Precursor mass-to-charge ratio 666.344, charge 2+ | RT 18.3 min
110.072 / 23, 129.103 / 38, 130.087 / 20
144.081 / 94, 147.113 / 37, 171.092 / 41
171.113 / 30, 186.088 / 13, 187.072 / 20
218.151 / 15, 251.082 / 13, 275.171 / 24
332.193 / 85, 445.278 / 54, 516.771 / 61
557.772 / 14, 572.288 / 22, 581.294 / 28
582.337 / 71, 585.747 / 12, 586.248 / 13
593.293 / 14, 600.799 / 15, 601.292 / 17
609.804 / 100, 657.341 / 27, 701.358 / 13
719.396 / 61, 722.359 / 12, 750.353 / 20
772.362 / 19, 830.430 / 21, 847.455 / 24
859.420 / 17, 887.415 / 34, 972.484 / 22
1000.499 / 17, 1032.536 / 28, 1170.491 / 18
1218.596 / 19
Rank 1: IGEGQQHHLGGAK
Estimated confidence: very high
Chemical formula: C56H90N20O18; Calculated mass: 1330.6742 Da; Intensity explained: 80%; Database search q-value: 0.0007; Specificity: one end was not made by the enzyme; Order not shown by the fragments: G4-Q5
What each peak is: {"609.80": "y12(2+)", "332.19": "y4", "582.34": "y6", "516.77": "y10(2+)", "719.40": "y7", "445.28": "y5", "129.10": "y1-18", "147.11": "y1", "887.42": "b8", "171.11": "b2", "1032.54": "y10", "581.29": "y11(2+)", "657.34": "parent-18(2+)", "847.46": "y8", "275.17": "y3", "110.07": "H immonium", "572.29": "y11-18(2+)", "830.43": "y8-17", "187.07": "internal-GE", "750.35": "b7", "130.09": "y1-17", "1218.60": "y12", "1000.50": "b9", "601.29": "y12-17(2+)", "859.42": "a8", "218.15": "y2", "600.80": "y12-18(2+)", "557.77": "b11(2+)", "593.29": "b12(2+)", "186.09": "internal-GQ", "722.36": "a7"}

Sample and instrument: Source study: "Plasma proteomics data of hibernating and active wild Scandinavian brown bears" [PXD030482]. Taxonomy: Ursus arctos arctos. Recorded for this sample: material: blood plasma (EDTA); extract: 50K MWCO filter permeate. For digestion, trypsin was used. The measurements used Q Exactive HF as the mass spectrometer and HCD for fragmentation.